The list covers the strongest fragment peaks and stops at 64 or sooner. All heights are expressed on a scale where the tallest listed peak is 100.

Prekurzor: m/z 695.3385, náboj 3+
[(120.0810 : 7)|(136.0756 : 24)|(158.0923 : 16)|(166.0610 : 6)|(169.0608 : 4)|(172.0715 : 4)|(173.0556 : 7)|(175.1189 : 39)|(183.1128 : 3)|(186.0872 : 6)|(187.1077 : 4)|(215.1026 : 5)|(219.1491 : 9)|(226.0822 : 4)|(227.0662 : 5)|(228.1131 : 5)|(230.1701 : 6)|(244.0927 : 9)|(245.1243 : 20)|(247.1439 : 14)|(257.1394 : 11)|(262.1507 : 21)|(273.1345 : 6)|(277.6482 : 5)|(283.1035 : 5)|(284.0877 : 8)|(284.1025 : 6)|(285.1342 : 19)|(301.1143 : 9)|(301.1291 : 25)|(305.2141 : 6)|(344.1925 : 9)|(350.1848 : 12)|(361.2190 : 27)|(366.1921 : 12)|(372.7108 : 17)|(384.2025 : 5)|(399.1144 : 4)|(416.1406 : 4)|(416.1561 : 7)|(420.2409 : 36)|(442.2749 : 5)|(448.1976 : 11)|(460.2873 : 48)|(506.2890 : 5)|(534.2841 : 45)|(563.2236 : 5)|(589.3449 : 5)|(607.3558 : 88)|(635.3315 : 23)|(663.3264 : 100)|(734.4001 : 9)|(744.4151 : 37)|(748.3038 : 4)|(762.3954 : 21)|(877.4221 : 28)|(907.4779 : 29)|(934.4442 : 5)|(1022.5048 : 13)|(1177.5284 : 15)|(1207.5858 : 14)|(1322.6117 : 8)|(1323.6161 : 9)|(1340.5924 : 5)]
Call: (tmtpro)-DNEVDGQDYHFVVSR
Assignment confidence: 99%
Theoretical neutral mass: 2082.9931 Da; Precursor mass error: +0.3 ppm; Cleavages seen: 14 of 14; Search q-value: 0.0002; Taxon: Rattus norvegicus; Neutral mass: 2082.994 Da; Order not fixed by the main ion series: none
Fragment assignments:
mz,ion
120.0810,imm. F
136.0756,imm. Y
158.0923,y1-17
173.0556,internal-DG
175.1189,y1
186.0872,internal-GQ
187.1077,internal-VS
215.1026,internal-VD
219.1491,internal-FV-28
226.0822,internal-NE-18
244.0927,internal-NE
245.1243,y2-17
247.1439,internal-FV
257.1394,internal-HF-28
262.1507,y2
273.1345,internal-YH-28
285.1342,internal-HF
301.1143,internal-DGQ
301.1291,internal-YH
305.2141,intact tag
344.1925,y3-17
361.2190,y3
372.7108,y6^2
384.2025,internal-HFV
416.1406,internal-DGQD
416.1561,internal-DYH
420.2409,b1
442.2749,y4-18
448.1976,internal-YHF
460.2873,y4
506.2890,a2
534.2841,b2
563.2236,internal-DYHF
589.3449,y5-18
607.3558,y5
635.3315,a3
663.3264,b3
734.4001,a4
744.4151,y6
762.3954,b4
877.4221,b5
907.4779,y7
934.4442,b6
1022.5048,y8
1177.5284,b8
1207.5858,y10
1322.6117,y11
1323.6161,y11 isotope
1340.5924,b9

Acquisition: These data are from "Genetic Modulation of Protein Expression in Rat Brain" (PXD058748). Sample species: Rattus norvegicus. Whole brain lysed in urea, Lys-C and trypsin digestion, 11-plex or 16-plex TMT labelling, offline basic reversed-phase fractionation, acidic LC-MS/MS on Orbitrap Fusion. The sample: material: whole brain. Protein digestion was performed with trypsin. Fragmentation: HCD; instrument: Orbitrap Fusion.